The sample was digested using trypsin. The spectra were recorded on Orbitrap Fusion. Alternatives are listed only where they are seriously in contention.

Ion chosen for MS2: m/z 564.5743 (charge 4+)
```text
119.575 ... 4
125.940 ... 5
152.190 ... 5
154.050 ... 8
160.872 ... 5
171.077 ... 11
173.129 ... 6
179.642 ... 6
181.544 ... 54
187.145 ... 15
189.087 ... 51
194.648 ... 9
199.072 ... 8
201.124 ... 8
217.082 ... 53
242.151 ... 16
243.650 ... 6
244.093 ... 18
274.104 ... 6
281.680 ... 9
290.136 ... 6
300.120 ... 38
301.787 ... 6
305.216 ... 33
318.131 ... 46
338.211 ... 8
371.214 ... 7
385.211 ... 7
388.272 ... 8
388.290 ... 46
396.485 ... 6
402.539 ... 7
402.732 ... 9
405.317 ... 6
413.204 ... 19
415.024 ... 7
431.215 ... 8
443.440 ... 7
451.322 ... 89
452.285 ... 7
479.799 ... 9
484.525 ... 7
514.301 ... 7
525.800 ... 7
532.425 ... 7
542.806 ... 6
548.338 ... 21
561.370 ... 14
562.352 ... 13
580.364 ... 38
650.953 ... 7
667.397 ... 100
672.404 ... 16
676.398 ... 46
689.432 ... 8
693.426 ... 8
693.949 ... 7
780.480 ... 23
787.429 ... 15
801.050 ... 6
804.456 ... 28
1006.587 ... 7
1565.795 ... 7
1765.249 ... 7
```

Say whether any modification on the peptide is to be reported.
Yes, namely a TMTpro tag on K7 and a TMTpro tag on K14.

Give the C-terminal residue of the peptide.
K, that is, lysine.

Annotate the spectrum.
{"y1 +K(tmtpro)": 451.322, "y2 +E": 580.364, "y3 +S": 667.397, "y4 +L": 780.480, "b2 +SE": 217.082, "b3 +T": 318.131, "b4 +L": 431.215, "y2-H2O": 562.352, "y2-H2O++": 281.680, "b2-H2O": 199.072, "b3-H2O": 300.120, "b4-H2O": 413.204, "a2": 189.087, "a3": 290.136, "internal LS-CO": 173.129, "internal LS": 201.124, "internal LQ": 242.151, "internal DQ": 244.093, "internal K(tmtpro)D": 548.338, "internal QK(tmtpro)": 561.370, "internal QK(tmtpro)D": 676.398, "internal QQK(tmtpro)": 689.432, "internal QQK(tmtpro)D": 804.456, "intact tag": 305.216}

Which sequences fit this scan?
SETLQQK(tmtpro)DQILSEK(tmtpro)
How sure: 99%
Runners-up: -